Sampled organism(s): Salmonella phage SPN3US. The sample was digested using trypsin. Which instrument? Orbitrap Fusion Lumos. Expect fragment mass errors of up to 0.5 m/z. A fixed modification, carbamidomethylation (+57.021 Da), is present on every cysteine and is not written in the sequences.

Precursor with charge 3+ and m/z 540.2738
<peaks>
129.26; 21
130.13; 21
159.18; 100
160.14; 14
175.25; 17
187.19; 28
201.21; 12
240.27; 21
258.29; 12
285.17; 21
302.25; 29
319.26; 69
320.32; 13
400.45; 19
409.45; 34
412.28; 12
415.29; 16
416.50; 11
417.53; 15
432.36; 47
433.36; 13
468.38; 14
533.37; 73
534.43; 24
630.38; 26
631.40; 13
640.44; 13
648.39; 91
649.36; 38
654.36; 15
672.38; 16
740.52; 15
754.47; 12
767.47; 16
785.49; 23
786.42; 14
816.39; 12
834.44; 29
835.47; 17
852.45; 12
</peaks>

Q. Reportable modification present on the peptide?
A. Nope.

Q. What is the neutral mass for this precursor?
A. (m/z − 1.00728) × 3 = 1617.800 Da.

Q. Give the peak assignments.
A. imm(W) (159.18) | y1 (175.25) | b2-H2O (240.27) | b2 (258.29) | y3-NH3 (302.25) | y3 (319.26) | y4-NH3 (415.29) | y4 (432.36) | y4 13C (433.36) | b4-H2O (468.38) | y5 (533.37) | y5 13C (534.43) | y6-H2O (630.38) | y6 (648.39) | y6 13C (649.36) | b6-H2O (654.36) | b6 (672.38) | b7-H2O (767.47) | b7 (785.49) | b7 13C (786.42) | y7 (834.44) | y7 13C (835.47)

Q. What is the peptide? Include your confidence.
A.
1) EKIDEGLWDTLSGR, 0.99

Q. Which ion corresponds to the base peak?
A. m/z 159.18 is labelled imm(W), which refers to the immonium ion of tryptophan.

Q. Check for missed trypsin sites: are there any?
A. Missed cleavage count: 1; located after K2.

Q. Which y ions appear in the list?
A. y1, y3, y4, y5, y6 and y7.

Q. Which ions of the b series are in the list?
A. b2, b6 and b7.